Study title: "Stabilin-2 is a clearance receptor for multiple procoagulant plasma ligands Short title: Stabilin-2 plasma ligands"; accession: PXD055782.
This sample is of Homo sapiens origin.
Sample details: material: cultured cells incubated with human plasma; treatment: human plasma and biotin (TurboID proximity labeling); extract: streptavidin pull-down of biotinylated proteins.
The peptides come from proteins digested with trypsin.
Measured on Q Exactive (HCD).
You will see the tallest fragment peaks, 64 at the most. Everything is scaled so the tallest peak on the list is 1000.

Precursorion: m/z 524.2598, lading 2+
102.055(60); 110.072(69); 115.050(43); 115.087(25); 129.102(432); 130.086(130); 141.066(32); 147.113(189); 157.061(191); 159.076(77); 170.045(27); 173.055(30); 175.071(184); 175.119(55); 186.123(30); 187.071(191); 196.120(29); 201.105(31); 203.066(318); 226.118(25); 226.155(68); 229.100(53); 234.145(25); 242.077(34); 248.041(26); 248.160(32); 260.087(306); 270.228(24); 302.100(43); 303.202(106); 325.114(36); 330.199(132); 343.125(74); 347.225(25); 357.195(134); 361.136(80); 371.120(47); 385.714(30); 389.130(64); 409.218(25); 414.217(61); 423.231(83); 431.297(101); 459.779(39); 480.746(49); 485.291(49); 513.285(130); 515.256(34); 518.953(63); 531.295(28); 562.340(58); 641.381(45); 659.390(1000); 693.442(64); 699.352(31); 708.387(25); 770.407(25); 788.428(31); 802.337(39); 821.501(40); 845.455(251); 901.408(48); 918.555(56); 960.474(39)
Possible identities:
* SDGEPMKGVK (confident, 99%)
Modified residues: none | Chemical formula: C43H74N12O16S | Precursor mass error: -1.5 ppm | Intensity explained: 78% | Backbone bonds with an ion: 9 of 9 | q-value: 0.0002
Assignments:
- 659.39: y6
- 129.10: y1-H2O
- 203.07: b2
- 260.09: b3
- 845.46: y8
- 187.07: int GE
- 147.11: y1
- 175.07: a2
- 357.20: int PMK
- 330.20: y6++
- 130.09: y1-NH3
- 513.29: int PMKGV
- 303.20: y3
- 431.30: y4
- 423.23: y8++
- 361.14: a4
- 159.08: int GE-CO
- 389.13: b4
- 414.22: int PMKG
- 102.06: imm. E
- 562.34: y5
- 229.10: int PM
- 480.75: y9++
- 901.41: b9
- 371.12: b4-H2O
- 302.10: int DGE
- 960.47: y9
- 802.34: b8
- 515.26: precursor-H2O++
- 242.08: b3-H2O
- 788.43: y7
- 201.11: int PM-CO
- 173.06: int DG
- 385.71: y7-H2O++
- 186.12: int KG